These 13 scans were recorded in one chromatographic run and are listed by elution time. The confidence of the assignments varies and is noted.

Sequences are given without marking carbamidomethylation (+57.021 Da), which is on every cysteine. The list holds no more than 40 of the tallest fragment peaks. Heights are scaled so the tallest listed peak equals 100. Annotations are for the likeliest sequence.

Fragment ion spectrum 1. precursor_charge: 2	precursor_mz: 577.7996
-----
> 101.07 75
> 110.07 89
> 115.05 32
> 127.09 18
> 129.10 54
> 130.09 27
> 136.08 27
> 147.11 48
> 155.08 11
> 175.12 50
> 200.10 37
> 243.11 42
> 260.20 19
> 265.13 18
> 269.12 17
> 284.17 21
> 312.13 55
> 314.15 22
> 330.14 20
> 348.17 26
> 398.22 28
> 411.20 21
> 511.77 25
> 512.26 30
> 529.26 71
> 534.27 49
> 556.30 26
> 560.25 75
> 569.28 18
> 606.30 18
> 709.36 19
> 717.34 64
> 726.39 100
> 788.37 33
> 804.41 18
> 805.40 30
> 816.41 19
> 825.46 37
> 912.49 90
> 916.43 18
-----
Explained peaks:
y1	147.11
y2	284.17
y3	398.22
y6	726.39
y7	825.46
y8	912.49
b1	115.05
b2	243.11
b3	330.14
y1-H2O	129.10
y1-NH3	130.09
y6-NH3	709.36
y9-H2O++	511.77
y9-NH3++	512.26
b3-H2O	312.13
b4-H2O	411.20
parent-NH3++	569.28
Q immonium	101.07
H immonium	110.07
Candidate peptides:
1. [Carbamyl]-AQSVSQINHK, very high, 99%

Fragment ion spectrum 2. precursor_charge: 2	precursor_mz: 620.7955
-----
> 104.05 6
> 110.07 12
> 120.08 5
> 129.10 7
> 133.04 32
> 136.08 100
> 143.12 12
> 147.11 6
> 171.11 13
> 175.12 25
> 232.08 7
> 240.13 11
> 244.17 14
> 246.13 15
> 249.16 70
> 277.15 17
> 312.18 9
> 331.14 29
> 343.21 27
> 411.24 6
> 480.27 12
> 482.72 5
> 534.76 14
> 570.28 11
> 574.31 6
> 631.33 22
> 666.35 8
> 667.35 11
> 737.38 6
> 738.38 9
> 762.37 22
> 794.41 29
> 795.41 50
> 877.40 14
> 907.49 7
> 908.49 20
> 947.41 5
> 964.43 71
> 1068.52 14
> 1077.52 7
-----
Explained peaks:
y1	175.12
y2	312.18
y3	411.24
y4	574.31
y5	631.33
y6	762.37
y7	877.40
y8	964.43
y8++	482.72
y9	1077.52
b2	277.15
y8-NH3	947.41
a2	249.16
M immonium	104.05
H immonium	110.07
Y immonium	136.08
Candidate peptides:
1. YLSDMGYVHR, very high, 99%

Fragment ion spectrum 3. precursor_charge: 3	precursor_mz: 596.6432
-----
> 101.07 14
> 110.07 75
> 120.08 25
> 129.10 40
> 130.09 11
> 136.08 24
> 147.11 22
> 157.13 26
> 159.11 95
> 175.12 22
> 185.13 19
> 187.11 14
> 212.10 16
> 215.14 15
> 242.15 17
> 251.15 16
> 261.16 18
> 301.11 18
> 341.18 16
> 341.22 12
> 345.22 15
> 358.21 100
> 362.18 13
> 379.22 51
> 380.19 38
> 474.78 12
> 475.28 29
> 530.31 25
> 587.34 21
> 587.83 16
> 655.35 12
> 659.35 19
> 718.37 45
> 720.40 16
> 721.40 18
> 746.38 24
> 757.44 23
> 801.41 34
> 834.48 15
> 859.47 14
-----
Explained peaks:
y1	147.11
y6	659.35
y7	746.38
y8	859.47
y15++	801.41
b2	187.11
y1-H2O	129.10
y1-NH3	130.09
a2	159.11
internal N[Deamidated]GQ	301.11
Q immonium	101.07
Candidate peptides:
1. SVN[Deamidated]GQIESLISPDGSRK, moderate, 80%
2. SVNGQ[Deamidated]IESLISPDGSRK, very low, 10%
Too few site-determining ions to place the modification firmly.
Likely co-fragmented peptide: AIGVLTSGGDAQGMNAAVR, 3+, precursor 596.64. Ions: y1 175.12, b2 185.13, b3 242.15, b4 341.22, y3 345.22, y5 530.31, y7 718.37

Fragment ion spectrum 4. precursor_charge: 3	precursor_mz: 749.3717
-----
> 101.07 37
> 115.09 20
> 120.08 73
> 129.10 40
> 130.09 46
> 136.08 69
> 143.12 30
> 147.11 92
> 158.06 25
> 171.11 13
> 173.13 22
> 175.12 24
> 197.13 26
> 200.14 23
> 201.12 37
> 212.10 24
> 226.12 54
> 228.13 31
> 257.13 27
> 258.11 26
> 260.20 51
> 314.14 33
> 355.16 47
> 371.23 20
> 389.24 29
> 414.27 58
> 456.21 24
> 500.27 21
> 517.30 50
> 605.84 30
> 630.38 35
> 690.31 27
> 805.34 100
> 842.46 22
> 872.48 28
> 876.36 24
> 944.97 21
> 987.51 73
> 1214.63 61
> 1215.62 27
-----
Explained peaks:
y1	147.11
y2	260.20
y3	389.24
y4	517.30
y5	630.38
y7	872.48
y8	987.51
y11	1214.63
b2	212.10
y1-H2O	129.10
y1-NH3	130.09
y3-H2O	371.23
y4-NH3	500.27
y17-H2O++	944.97
internal IG-CO	143.12
internal IG	171.11
internal PQ	226.12
internal IGG	228.13
internal QE	258.11
internal PQE	355.16
internal PQET	456.21
internal PQETYA	690.31
Q immonium	101.07
Y immonium	136.08
Candidate peptides:
1. [Carbamyl]-APQETYADIGGLDNQIQEIK, high, 90%

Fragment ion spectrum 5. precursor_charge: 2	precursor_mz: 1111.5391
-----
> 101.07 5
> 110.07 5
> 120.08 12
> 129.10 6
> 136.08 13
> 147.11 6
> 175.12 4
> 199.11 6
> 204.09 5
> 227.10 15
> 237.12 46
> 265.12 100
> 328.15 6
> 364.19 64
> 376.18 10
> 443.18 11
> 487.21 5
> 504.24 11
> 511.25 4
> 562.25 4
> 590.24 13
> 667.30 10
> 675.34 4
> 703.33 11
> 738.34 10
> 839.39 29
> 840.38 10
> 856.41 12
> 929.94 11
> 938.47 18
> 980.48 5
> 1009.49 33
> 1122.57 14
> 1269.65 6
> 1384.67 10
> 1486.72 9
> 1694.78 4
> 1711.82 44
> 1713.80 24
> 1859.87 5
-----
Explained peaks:
y1	147.11
y3	376.18
y4	504.24
y5	667.30
y6	738.34
y7	839.39
y8	938.47
y9	1009.49
y10	1122.57
y11	1269.65
y12	1384.67
y15	1711.82
y15++	856.41
y16++	929.94
b2	265.12
b3	364.19
b4	511.25
y1-H2O	129.10
y4-NH3	487.21
y15-NH3	1694.78
a2	237.12
internal PE-CO	199.11
internal PE	227.10
internal PET	328.15
internal PETD	443.18
internal PETDF	590.24
internal PETDFI	703.33
Q immonium	101.07
F immonium	120.08
Y immonium	136.08
Candidate peptides:
1. TYVFPETDFIAVTAYQNDK, very high, 99%

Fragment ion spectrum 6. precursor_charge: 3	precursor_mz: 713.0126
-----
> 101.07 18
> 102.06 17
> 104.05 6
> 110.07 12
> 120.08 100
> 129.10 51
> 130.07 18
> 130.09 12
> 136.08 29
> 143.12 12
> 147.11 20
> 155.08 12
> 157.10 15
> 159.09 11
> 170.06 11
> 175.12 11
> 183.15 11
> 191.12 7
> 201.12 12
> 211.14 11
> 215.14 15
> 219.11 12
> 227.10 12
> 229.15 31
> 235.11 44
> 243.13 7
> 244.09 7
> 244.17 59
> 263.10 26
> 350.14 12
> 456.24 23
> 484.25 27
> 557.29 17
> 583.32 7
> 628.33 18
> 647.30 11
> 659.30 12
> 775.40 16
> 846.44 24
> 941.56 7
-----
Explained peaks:
y1	147.11
y2	244.17
y4	456.24
y5	557.29
y6	628.33
y7	775.40
y8	846.44
b2	263.10
b3	350.14
y1-H2O	129.10
y1-NH3	130.09
a2	235.11
internal PG	155.08
internal AF-CO	191.12
internal AF	219.11
internal PGLFED	659.30
E immonium	102.06
F immonium	120.08
Candidate peptides:
1. DFSPGLFEDPSVAFATPDPK, high, 90%

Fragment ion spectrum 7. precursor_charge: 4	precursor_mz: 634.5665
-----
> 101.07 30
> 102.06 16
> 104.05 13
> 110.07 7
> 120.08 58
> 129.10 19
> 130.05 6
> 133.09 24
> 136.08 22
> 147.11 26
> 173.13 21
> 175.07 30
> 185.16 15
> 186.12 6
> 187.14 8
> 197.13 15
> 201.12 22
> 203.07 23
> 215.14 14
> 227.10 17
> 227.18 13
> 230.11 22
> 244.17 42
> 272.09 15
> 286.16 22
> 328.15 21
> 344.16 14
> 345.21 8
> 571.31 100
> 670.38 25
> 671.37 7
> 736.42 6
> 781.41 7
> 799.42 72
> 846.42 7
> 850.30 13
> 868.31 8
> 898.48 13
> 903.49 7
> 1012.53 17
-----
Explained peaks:
y1	147.11
y2	244.17
y3	345.21
y5	571.31
y5++	286.16
y6	670.38
y7	799.42
y8	898.48
y9	1012.53
b2	203.07
b8	868.31
y1-H2O	129.10
y7-H2O	781.41
b3-H2O	272.09
b8-H2O	850.30
a2	175.07
internal TV-CO	173.13
internal TL-CO	187.14
internal VP	197.13
internal TV	201.12
internal TL	215.14
internal PE	227.10
internal LL	227.18
internal QT	230.11
internal PET	328.15
internal TQN	344.16
Q immonium	101.07
E immonium	102.06
M immonium	104.05
Candidate peptides:
1. DSSSMMQTLLTVTQNVEVPETPK, high, 90%

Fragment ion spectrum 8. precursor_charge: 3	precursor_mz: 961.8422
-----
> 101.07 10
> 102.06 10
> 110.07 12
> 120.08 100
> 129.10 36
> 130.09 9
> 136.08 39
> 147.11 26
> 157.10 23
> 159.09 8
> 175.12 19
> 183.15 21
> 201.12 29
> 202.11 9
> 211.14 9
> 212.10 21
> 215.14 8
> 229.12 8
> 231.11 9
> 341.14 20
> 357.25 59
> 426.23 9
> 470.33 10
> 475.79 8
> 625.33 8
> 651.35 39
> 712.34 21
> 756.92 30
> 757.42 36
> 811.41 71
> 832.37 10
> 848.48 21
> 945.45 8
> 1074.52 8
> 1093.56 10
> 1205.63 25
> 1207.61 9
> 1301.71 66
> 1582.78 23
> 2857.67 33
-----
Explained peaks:
y1	147.11
y3	357.25
y4	470.33
y7	848.48
y11	1301.71
y11++	651.35
b1	157.10
b6	712.34
b7	811.41
b11	1205.63
b14	1582.78
b21++	1207.61
y1-NH3	130.09
b4-H2O	426.23
a1	129.10
internal LP-CO	183.15
internal SL	201.12
internal LP	211.14
internal PN	212.10
internal EPN	341.14
Q immonium	101.07
E immonium	102.06
H immonium	110.07
F immonium	120.08
Y immonium	136.08
Candidate peptides:
1. [Carbamyl]-ISSLMHVPPSLFTEPNEISQYLPIK, high, 90%

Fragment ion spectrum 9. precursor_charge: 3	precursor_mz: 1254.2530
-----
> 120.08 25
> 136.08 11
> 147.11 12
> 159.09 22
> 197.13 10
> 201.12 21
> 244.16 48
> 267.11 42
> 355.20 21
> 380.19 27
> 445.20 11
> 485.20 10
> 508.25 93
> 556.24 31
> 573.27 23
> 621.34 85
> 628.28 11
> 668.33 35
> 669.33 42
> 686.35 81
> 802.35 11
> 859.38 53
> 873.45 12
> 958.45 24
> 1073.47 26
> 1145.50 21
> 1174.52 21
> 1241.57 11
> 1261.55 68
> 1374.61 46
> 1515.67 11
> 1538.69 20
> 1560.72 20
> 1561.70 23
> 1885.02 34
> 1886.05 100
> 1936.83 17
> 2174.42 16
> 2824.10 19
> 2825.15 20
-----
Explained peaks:
y1	147.11
y2	244.16
y7	802.35
y8	859.38
y9	958.45
y10	1073.47
y11	1174.52
y12	1261.55
y13	1374.61
y14	1560.72
b4	445.20
b6	573.27
b7	686.35
y3-H2O	355.20
b5-NH3	485.20
b6-NH3	556.24
b7-H2O	668.33
b7-NH3	669.33
internal PV	197.13
internal VT	201.12
W immonium	159.09
Candidate peptides:
1. QQSTGAIPVTQACLMEDIEQWLSTDVGNDAEEPK, high, 90%

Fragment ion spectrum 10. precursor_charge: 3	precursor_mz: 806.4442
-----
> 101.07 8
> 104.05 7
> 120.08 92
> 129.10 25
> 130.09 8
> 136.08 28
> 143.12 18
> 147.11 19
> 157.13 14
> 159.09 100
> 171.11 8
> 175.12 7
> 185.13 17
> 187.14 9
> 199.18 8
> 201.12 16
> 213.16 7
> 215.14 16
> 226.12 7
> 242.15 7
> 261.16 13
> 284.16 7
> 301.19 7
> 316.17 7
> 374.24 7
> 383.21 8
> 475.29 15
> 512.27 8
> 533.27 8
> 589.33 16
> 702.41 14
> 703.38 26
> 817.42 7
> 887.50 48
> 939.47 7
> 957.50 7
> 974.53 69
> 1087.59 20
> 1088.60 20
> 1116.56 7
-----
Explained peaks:
y1	147.11
y2	261.16
y3	374.24
y4	475.29
y5	589.33
y6	702.41
y8	887.50
y9	974.53
b2	215.14
y1-H2O	129.10
y1-NH3	130.09
y9-NH3	957.50
b3-H2O	383.21
a2	187.14
internal AL-CO	157.13
internal AL	185.13
internal LS	201.12
internal VL	213.16
internal QL	242.15
internal PSV	284.16
internal PSVLD	512.27
Q immonium	101.07
F immonium	120.08
W immonium	159.09
Candidate peptides:
1. LTWPSVLDSFALLSGQLNTLNK, high, 90%

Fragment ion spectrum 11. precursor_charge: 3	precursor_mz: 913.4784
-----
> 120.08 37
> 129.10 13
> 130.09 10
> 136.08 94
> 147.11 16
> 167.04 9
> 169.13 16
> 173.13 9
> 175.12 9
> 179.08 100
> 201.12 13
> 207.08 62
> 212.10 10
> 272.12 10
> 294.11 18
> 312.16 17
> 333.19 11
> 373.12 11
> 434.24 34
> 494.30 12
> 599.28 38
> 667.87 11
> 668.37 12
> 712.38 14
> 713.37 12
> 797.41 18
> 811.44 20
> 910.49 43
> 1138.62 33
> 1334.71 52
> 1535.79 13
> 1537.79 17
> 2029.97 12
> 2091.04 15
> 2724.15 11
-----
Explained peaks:
y1	147.11
y2	333.19
y3	434.24
y6	797.41
y7	910.49
y9	1138.62
y11	1334.71
y11++	667.87
y13	1535.79
b1	207.08
b2	294.11
y1-H2O	129.10
y1-NH3	130.09
a1	179.08
internal VT-CO	173.13
internal VT	201.12
internal NP	212.10
internal PVD	312.16
internal PDC	373.12
internal PDCII	599.28
Y immonium	136.08
y11++ isotope	668.37
Candidate peptides:
1. [Carbamyl]-YSPDCIIIVVSNPVDILTYVTWK, high, 90%

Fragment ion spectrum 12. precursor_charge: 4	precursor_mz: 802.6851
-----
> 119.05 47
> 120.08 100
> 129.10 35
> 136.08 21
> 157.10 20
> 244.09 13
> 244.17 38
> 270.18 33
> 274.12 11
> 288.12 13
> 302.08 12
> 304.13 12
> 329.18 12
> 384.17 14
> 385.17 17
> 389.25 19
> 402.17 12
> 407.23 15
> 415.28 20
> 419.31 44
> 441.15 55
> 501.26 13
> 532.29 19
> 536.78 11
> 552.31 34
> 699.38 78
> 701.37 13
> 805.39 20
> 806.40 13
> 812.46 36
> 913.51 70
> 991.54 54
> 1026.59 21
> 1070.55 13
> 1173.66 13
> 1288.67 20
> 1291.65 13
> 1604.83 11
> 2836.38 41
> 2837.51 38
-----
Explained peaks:
y3	389.25
y4	552.31
y5	699.38
y6	812.46
y7	913.51
y8	1026.59
y9	1173.66
y10	1288.67
y13	1604.83
b2	157.10
b3	270.18
a2	129.10
internal QD	244.09
internal ADT	288.12
F immonium	120.08
Y immonium	136.08
Candidate peptides:
1. GVIPSTLAFALADTVFSTQDFLTLFYTLR, high, 90%

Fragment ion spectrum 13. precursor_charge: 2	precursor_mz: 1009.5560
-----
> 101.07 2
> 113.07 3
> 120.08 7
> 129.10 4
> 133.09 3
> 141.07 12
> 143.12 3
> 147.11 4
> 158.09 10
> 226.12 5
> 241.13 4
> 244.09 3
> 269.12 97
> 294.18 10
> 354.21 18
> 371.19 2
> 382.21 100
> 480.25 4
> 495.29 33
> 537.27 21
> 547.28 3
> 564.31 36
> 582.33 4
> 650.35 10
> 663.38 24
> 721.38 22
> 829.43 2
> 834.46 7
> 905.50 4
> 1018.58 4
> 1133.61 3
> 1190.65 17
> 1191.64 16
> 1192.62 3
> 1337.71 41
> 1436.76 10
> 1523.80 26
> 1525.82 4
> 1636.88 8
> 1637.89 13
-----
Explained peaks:
y1	147.11
y2	294.18
y4	480.25
y5	537.27
y6	650.35
y7	721.38
y8	834.46
y9	905.50
y10	1018.58
y11	1133.61
y12	1190.65
y13	1337.71
y14	1436.76
y15	1523.80
y16	1636.88
b1	141.07
b2	269.12
b3	382.21
b4	495.29
b5	582.33
y1-H2O	129.10
b5-H2O	564.31
b6-H2O	663.38
a1	113.07
a2	241.13
a3	354.21
internal GGE	244.09
Q immonium	101.07
F immonium	120.08
y16 isotope	1637.89
Candidate peptides:
1. [Carbamyl]-PQILSVFGDIALAIGGEFK, very high, 99%

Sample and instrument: The sample is from Homo sapiens. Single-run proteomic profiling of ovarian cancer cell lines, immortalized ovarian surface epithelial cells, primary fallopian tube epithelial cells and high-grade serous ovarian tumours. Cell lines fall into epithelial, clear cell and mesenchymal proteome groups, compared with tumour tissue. Experimental condition: material: cell line; strain: TOV112DR. The digestion used trypsin. Note that fragmentation was by HCD.